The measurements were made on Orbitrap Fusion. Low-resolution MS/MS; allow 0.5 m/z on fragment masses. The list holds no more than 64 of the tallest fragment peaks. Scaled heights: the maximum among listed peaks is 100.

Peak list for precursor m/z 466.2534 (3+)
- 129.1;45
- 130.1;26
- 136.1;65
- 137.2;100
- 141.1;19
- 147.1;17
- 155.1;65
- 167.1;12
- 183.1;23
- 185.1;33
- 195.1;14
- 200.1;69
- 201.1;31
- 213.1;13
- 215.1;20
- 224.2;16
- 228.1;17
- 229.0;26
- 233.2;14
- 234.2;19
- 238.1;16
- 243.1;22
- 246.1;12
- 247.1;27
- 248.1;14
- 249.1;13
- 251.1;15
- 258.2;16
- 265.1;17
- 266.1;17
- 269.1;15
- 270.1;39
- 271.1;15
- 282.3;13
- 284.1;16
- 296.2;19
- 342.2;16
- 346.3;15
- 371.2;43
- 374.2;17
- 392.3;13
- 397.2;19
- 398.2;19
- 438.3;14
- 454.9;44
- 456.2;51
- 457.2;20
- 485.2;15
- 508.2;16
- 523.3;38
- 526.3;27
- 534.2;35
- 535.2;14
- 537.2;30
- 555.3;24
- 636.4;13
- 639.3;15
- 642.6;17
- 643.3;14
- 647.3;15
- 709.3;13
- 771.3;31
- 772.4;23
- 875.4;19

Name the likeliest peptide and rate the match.
1. TGK(+8)PMINLYTDK(+8)	near certain

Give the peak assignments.
136.1 is imm Y; 137.2 is y1-18; 141.1 is b2-18; 155.1 is y1; 270.1 is y2; 371.2 is y3; 374.2 is b4-18; 392.3 is b4; 523.3 is b5; 534.2 is y4; 535.2 is y4 isotope; 555.3 is b10-18^2; 636.4 is b6; 647.3 is y5

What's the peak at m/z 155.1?
The ion y1 gives the peak at m/z 155.1; it corresponds to the last residue (K), charge 1+.